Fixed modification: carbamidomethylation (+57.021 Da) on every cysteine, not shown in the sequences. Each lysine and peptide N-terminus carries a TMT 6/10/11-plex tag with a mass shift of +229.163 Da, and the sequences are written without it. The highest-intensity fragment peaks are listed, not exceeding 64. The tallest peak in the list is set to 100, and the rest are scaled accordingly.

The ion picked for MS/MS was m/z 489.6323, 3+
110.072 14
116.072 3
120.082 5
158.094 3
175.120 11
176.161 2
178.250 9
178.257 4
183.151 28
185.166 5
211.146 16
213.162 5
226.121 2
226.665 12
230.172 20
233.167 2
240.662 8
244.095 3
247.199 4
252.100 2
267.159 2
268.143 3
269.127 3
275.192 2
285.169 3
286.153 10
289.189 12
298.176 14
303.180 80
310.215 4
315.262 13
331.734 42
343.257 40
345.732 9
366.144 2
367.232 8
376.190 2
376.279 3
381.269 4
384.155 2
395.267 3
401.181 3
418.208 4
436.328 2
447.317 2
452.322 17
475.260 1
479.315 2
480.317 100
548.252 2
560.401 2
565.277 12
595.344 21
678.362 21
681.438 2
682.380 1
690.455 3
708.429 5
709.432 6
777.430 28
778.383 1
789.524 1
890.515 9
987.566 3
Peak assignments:
480.317,b2+
303.180,y2+
343.257,b1+
777.430,y6+
183.151,PL-CO internal
678.362,y5+
230.172,tag ion
452.322,a2+
211.146,PL internal
110.072,immonium H
315.262,a1+
565.277,y4+
289.189,b3++
175.120,y1+
286.153,y2-NH3+
345.732,b4++
890.515,y7+
240.662,b2++
120.082,immonium F
185.166,LV-CO internal
213.162,LV internal
310.215,PLV internal
418.208,y3+
395.267,b5++
244.095,DQ internal
690.455,b4+
987.566,y8+
158.094,y1-NH3+
401.181,y3-NH3+
285.169,y2-H2O+
548.252,y4-NH3+
376.190,LFD internal
789.524,b5+
475.260,VLFD internal
Top hit: LHPLVLFDQR
Probability correct: 0.99
Bonds covered: 9 of 9; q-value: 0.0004; Species: Desulfitobacterium hafniense; Neutral mass: 1465.875 Da; Peptide ends: one end was not made by the enzyme; Order taken from the database: none

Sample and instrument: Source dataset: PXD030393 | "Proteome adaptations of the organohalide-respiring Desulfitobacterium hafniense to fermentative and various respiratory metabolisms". The sample was prepared from Desulfitobacterium hafniense DCB-2. Experimental condition: strain: DCB-2; material: cells; extract: OFF-Gel peptide fraction; fraction: 09. Protease for the digest: trypsin. Spectra were acquired by HCD fragmentation; the instrument was Orbitrap Fusion Lumos.